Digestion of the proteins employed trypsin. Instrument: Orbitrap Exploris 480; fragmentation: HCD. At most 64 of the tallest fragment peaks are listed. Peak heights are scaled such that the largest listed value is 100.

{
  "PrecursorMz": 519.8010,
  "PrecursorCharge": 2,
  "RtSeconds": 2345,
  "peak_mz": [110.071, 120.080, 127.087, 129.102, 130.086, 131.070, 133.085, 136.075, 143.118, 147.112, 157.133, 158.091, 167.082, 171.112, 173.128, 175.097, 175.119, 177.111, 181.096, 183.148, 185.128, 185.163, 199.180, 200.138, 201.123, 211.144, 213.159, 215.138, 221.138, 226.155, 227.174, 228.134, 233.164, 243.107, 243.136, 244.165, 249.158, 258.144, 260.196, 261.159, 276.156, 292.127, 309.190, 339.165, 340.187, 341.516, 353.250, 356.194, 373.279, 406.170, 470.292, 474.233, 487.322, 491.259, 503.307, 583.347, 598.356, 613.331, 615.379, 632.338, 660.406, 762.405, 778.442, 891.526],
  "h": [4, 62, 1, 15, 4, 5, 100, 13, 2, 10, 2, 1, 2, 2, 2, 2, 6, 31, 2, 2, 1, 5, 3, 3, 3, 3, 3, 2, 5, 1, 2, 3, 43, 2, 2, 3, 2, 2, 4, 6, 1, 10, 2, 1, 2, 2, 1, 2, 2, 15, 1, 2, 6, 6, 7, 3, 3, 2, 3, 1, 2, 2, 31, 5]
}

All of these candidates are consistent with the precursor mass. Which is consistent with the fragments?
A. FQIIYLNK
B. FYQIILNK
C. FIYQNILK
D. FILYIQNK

C, i.e. FIYQNILK.

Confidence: 99%
What each peak is: imm F = 120.080, y(1)-H2O = 129.102, y(1)-NH3 = 130.086, imm Y = 136.075, y(1) = 147.112, internal IL-CO = 199.180, internal NI-CO = 200.138, internal IL = 227.174, internal NI = 228.134, a(2) = 233.164, internal QN = 243.107, y(4)^2+ = 244.165, y(2) = 260.196, b(2) = 261.159, internal YQ = 292.127, internal QNI = 356.194, y(3) = 373.279, internal YQN = 406.170, y(4)-NH3 = 470.292, y(4) = 487.322, y(5)-NH3 = 598.356, y(5) = 615.379, y(6) = 778.442, y(7) = 891.526